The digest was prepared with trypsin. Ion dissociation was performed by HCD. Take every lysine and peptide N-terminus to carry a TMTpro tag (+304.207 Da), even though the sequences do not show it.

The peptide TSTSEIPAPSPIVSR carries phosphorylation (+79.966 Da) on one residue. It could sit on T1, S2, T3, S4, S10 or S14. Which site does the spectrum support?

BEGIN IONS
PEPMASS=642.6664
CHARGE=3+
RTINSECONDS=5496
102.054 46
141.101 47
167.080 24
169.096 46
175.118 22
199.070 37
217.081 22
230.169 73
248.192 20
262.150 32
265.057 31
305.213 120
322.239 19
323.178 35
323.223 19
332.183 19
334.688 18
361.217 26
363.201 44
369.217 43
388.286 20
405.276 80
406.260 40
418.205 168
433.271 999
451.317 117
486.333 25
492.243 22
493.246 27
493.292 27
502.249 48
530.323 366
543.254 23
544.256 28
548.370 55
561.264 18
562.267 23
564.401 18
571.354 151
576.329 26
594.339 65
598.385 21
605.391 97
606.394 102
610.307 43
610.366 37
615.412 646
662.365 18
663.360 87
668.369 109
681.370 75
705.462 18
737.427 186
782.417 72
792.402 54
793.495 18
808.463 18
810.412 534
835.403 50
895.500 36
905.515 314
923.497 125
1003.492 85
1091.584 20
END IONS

Compatible with y2 at 262.150, y3 at 361.217 and y5 at 571.354: S10. Not compatible: S14. y7²⁺ at 418.205, b5 at 810.412 and b6 at 923.497: consistent with S10, not with S4. What is seen for y7²⁺ at 418.205, b5 at 810.412 and b6 at 923.497 fits S10 and does not fit T3. The site is S10, and the peptide is written TSTSEIPAPS[Phospho]PIVSR.

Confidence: 0.99
Fragment matches:
ion	m/z
imm(E)	102.05
y1	175.12
y2	262.15
whole tag	305.21
y3	361.22
y7-H3PO4²⁺	369.22
b1	406.26
y7²⁺	418.21
y9-H2O²⁺	493.25
b2	493.29
y9²⁺	502.25
y5	571.35
b3-H2O	576.33
b3	594.34
b4-H2O	663.36
y13-H3PO4²⁺	668.37
b4	681.37
y7-H3PO4	737.43
a5	782.42
b5-H2O	792.40
y8-H3PO4	808.46
b5	810.41
y7	835.40
a6	895.50
y9-H3PO4	905.52
b6	923.50
y9	1003.49
b8	1091.58